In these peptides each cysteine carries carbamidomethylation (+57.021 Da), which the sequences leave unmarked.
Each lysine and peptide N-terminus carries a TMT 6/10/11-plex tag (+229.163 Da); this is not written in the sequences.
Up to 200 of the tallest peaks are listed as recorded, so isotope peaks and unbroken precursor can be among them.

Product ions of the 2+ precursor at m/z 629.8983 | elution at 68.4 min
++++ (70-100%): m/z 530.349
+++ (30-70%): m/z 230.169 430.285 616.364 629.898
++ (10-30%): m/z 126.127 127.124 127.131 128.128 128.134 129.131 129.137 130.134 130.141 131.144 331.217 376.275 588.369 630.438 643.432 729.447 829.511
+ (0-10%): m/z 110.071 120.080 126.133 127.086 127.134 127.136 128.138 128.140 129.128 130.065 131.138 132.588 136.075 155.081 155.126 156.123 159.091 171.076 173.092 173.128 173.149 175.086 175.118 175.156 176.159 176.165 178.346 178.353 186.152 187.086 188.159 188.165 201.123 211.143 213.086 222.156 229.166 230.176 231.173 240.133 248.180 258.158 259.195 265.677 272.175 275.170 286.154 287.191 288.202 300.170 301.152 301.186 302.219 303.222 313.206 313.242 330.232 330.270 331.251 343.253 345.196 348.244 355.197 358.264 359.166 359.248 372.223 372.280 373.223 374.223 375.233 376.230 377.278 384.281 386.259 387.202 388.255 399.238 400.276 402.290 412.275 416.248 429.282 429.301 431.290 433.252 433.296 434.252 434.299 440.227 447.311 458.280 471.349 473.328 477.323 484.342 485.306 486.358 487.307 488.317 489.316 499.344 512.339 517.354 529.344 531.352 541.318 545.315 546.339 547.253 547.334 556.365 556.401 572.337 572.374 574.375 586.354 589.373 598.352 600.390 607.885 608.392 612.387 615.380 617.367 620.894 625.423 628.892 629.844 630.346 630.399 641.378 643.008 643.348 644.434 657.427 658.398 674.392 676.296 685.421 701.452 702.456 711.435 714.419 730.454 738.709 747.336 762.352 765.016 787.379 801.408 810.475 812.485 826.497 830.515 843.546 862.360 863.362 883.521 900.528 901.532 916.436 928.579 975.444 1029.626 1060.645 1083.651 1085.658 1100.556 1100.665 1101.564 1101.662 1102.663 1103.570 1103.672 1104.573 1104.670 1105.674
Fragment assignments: 126.127 (tag reporter) | 126.133 (tag reporter) | 127.086 (internal PG-CO) | 127.124 (tag reporter) | 127.131 (tag reporter) | 127.134 (tag reporter) | 127.136 (tag reporter) | 128.128 (tag reporter) | 128.134 (tag reporter) | 128.138 (tag reporter) | 128.140 (tag reporter) | 129.128 (tag reporter) | 129.131 (tag reporter) | 129.137 (tag reporter) | 130.134 (tag reporter) | 130.141 (tag reporter) | 131.138 (tag reporter) | 131.144 (tag reporter) | 155.081 (internal PG) | 159.091 (imm. W) | 211.143 (internal LP) | 230.169 (whole tag) | 231.173 (whole tag isotope) | 258.158 (internal VW-CO) | 272.175 (internal WL-CO) | 286.154 (internal VW) | 300.170 (internal WL) | 303.222 (a1+) | 331.217 (b1+) | 358.264 (y1-H2O+) | 359.248 (y1-NH3+) | 376.275 (y1+) | 377.278 (y1+ isotope) | 399.238 (internal VWL) | 402.290 (a2+) | 412.275 (b2-H2O+) | 430.285 (b2+) | 431.290 (b2+ isotope) | 433.296 (y2+) | 434.299 (y2+ isotope) | 512.339 (y3-H2O+) | 530.349 (y3+) | 531.352 (y3+ isotope) | 588.369 (a3+) | 589.373 (a3+ isotope) | 598.352 (b3-H2O+) | 616.364 (b3+) | 617.367 (b3+ isotope) | 620.894 (precursor-H2O++) | 625.423 (y4-H2O+) | 629.898 (precursor++) | 630.399 (precursor++ isotope) | 643.432 (y4+) | 644.434 (y4+ isotope) | 701.452 (a4+) | 702.456 (a4+ isotope) | 711.435 (b4-H2O+) | 729.447 (b4+) | 730.454 (b4+ isotope) | 812.485 (y5-NH3+) | 826.497 (b5+) | 829.511 (y5+) | 830.515 (y5+ isotope) | 883.521 (b6+) | 928.579 (y6+)
Top hit: TVWLPGK
Confidence in the match: very strong
Chemical formula: C55[13C]8H101N11[15N]2O13; Monoisotopic mass: 1257.7851 Da; Error: -2.4 ppm; Matched intensity: 79%; Bonds covered: 6 of 6

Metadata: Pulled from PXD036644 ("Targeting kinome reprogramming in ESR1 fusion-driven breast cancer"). Organisms in this study: Homo sapiens and Mus musculus. Peptides were generated by digestion with trypsin. The mass spectrometer used was LTQ Orbitrap, with HCD as the fragmentation method.